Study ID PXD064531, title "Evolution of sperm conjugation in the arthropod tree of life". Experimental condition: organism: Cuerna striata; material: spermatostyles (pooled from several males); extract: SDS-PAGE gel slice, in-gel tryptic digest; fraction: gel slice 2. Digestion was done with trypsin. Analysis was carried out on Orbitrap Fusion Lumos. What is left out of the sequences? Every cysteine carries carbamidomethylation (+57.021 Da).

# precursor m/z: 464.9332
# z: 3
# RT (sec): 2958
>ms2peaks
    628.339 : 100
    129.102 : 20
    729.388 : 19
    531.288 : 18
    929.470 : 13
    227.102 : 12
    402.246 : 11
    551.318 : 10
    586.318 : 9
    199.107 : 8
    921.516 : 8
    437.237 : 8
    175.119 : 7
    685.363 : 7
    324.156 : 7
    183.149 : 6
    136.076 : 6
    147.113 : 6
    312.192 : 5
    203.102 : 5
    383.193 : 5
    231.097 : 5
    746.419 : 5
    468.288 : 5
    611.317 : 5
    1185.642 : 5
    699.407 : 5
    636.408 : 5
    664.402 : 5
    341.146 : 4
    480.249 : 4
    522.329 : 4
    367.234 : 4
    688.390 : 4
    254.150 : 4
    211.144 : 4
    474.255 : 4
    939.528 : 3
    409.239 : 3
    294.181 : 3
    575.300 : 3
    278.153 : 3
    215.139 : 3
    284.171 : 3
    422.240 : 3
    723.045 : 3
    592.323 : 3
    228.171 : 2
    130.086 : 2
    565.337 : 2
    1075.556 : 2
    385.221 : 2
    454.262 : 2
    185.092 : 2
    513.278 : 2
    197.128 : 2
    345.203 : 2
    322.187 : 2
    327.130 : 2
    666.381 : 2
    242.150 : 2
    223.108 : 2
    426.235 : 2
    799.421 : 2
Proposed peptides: {"VKPEPITPENIR": 0.98}
Modified residues: none
Theoretical neutral mass: 1391.7773 Da
Explained intensity: 60%
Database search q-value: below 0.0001
Source protein: Uncharacterized protein (g.22145, A0A1B6GCI3)
Residues: 90-101
Stretches of unproven order: V1-K2, P3-E4, N10-I11
Fragment assignments: 175.119: y(1), 402.246: y(3), 531.288: y(4), 628.339: y(5), 729.388: y(6), 939.528: y(8), 228.171: b(2), 454.262: b(4), 551.318: b(5), 664.402: b(6), 385.221: y(3)-NH3, 513.278: y(4)-H2O, 611.317: y(5)-NH3, 921.516: y(8)-H2O, 211.144: b(2)-NH3, 437.237: b(4)-NH3, 636.408: a(6), 197.128: IT-H2O internal, 199.107: TP internal, 215.139: IT internal, 227.102: PE internal, 294.181: PIT-H2O internal, 312.192: PIT internal, 324.156: PEP internal, 341.146: PEN internal